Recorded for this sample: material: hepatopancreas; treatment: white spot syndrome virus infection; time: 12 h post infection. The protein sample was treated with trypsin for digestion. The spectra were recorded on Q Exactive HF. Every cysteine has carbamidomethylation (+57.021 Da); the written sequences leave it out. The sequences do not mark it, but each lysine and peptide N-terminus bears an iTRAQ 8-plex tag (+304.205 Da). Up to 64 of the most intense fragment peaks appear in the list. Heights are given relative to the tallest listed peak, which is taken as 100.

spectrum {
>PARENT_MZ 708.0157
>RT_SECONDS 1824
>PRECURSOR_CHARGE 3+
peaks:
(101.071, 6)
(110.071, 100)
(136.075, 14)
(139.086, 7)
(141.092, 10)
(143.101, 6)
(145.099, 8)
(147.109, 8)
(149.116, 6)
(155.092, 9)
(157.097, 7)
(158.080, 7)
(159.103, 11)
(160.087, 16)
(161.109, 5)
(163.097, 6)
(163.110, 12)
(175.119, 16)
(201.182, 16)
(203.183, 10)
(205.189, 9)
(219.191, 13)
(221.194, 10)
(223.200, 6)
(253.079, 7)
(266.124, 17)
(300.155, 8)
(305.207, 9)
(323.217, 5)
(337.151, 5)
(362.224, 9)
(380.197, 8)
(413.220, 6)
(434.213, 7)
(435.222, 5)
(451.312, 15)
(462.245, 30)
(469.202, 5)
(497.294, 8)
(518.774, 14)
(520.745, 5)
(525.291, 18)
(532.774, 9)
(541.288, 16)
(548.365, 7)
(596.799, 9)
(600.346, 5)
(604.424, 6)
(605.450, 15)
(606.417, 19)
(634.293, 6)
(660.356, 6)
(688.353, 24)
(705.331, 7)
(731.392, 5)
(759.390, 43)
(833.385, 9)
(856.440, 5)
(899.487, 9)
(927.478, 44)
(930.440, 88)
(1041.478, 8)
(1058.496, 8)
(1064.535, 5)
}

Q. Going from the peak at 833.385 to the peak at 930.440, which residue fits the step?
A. Between the peaks lies a gap of 97.055, matching proline (P), for which the residue mass is 97.053.

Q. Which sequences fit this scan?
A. GYYAPAHQPGAAGDWTR (0.99)

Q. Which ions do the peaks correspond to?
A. [(175.119, "y1"), (462.245, "y3"), (634.293, "y5"), (705.331, "y6"), (833.385, "y8"), (930.440, "y9"), (1058.496, "y10"), (525.291, "b2"), (688.353, "b3"), (759.390, "b4"), (856.440, "b5"), (927.478, "b6"), (1064.535, "b7"), (532.774, "b7^2"), (596.799, "b8^2"), (1041.478, "y10-NH3"), (520.745, "y10-H2O^2"), (497.294, "a2"), (660.356, "a3"), (899.487, "a6"), (266.124, "internal-HQ"), (434.213, "internal-PAHQ"), (469.202, "internal-PGAAGD"), (101.071, "imm. Q"), (110.071, "imm. H"), (136.075, "imm. Y")]